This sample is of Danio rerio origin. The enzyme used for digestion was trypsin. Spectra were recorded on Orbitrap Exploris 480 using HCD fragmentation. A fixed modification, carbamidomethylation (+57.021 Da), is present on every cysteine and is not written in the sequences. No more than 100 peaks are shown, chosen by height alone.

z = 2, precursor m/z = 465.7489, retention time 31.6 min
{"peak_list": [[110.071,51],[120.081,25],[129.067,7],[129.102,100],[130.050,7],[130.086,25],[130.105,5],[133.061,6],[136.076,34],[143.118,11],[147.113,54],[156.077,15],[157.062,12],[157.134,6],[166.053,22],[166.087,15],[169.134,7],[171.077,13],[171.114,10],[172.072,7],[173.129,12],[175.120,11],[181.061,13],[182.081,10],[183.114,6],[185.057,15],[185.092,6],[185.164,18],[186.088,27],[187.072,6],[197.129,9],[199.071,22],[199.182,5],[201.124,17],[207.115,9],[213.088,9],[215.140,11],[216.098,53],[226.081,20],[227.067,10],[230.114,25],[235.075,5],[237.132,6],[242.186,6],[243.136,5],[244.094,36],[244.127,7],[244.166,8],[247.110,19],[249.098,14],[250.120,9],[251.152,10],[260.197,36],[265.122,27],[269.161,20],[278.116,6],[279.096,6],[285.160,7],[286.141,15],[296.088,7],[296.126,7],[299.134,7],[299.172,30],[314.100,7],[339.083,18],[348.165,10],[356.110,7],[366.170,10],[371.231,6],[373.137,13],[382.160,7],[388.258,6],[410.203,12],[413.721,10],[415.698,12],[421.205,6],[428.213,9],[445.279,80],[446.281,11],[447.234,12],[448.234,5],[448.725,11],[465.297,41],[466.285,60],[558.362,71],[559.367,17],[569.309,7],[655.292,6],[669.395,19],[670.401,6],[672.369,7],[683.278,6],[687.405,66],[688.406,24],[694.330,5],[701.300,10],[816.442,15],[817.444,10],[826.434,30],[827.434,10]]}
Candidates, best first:
  NEELGQIK [99%]
Formula: C39H67N11O15
Calculated mass: 929.4818 Da
Error: +1.5 ppm
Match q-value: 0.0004
Observed mass: 929.483 Da
Residues whose order the peaks leave open: none
Peak identities: 129.102 [y1-18]; 130.086 [y1-17]; 130.105 [y1-18 M+1]; 147.113 [y1]; 216.098 [a2]; 226.081 [b2-18]; 227.067 [b2-17]; 242.186 [y2-18]; 244.094 [b2]; 260.197 [y2]; 299.172 [int(LGQ)]; 356.110 [b3-17]; 371.231 [y3-17]; 373.137 [b3]; 388.258 [y3]; 428.213 [int(ELGQ)]; 445.279 [y4]; 446.281 [y4 M+1]; 558.362 [y5]; 559.367 [y5 M+1]; 669.395 [y6-18]; 670.401 [y6-18 M+1]; 687.405 [y6]; 688.406 [y6 M+1]; 816.442 [y7]; 817.444 [y7 M+1]